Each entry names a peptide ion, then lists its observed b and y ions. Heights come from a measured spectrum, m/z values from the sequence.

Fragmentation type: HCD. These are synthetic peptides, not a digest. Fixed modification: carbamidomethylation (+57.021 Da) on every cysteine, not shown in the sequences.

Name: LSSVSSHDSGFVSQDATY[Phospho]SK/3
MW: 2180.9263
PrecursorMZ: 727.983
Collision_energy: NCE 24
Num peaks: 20
201.12 110 b2
477.17 90 y3
490.19 709 y8^2+
539.73 130 y9^2+
552.75 300 b11^2+
578.22 250 y4
602.29 290 b12^2+
645.80 260 b13^2+
649.26 410 y5
709.83 120 b14^2+
764.29 739 y6
767.34 140 b15^2+
947.90 90 y17^2+
957.43 260 b10
979.38 999 y8
991.41 659 y18^2+
1034.93 480 y19^2+
1078.45 100 y9
1104.50 859 b11
1203.56 739 b12

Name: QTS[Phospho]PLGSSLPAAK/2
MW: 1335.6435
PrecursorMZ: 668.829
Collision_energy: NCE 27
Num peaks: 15
147.11 140 y1
218.15 130 y2
230.11 120 b2
289.19 60 y3
386.24 799 y4
397.11 170 b3
470.78 190 y10^2+
499.32 60 y5
586.36 160 y6
607.25 30 b5
673.39 250 y7
730.41 999 y8
843.49 130 y9
940.55 569 y10
1107.54 70 y11

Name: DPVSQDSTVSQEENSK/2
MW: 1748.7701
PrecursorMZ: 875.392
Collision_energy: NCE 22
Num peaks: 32
147.11 50 y1
213.09 120 b2
234.14 100 y2
312.16 480 b3
348.19 150 y3
399.19 230 b4
477.23 140 y4
527.25 180 b5
606.27 190 y5
642.27 240 b6
676.30 40 y12^2+
719.82 220 y13^2+
729.30 130 b7
734.33 160 y6
769.35 140 y14^2+
817.88 170 y15^2+
821.36 999 y7
830.35 110 b8
920.43 260 y8
929.42 390 b9
1016.45 80 b10
1021.48 200 y9
1108.51 270 y10
1144.51 60 b11
1223.54 340 y11
1273.55 80 b12
1351.60 190 y12
1402.60 60 b13
1438.63 639 y13
1516.64 40 b14
1537.70 30 y14
1603.67 30 b15

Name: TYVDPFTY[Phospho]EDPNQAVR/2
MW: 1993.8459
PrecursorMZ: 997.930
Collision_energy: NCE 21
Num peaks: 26
175.12 80 y1
265.12 220 b2
274.19 30 y2
345.22 50 y3
364.19 80 b3
479.21 190 b4
576.27 10 b5
684.38 270 y6
723.33 80 b6
758.83 999 y12^2+
799.41 80 y7
816.34 450 y13^2+
824.38 70 b7
865.87 240 y14^2+
928.45 90 y8
947.41 10 y15^2+
1067.41 50 b8
1171.48 100 y9
1196.45 50 b9
1272.53 120 y10
1311.48 140 b10
1419.59 50 y11
1516.65 220 y12
1631.67 90 y13
1730.74 10 y14
1820.74 30 b15

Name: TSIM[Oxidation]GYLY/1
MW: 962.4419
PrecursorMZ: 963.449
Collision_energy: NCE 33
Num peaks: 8
182.08 159 y1
189.09 174 b2
295.17 365 y2
302.17 999 b3
449.21 777 b4
506.23 254 b5
669.29 729 b6
782.38 174 b7

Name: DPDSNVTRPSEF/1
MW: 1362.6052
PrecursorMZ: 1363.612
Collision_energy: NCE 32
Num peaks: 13
328.11 10 b3
382.16 10 y3
479.21 60 y4
529.19 40 b5
628.26 50 b6
635.31 20 y5
736.36 20 y6
885.41 30 b8
949.47 20 y8
1036.51 420 y9
1151.53 50 y10
1198.53 20 b11
1248.59 999 y11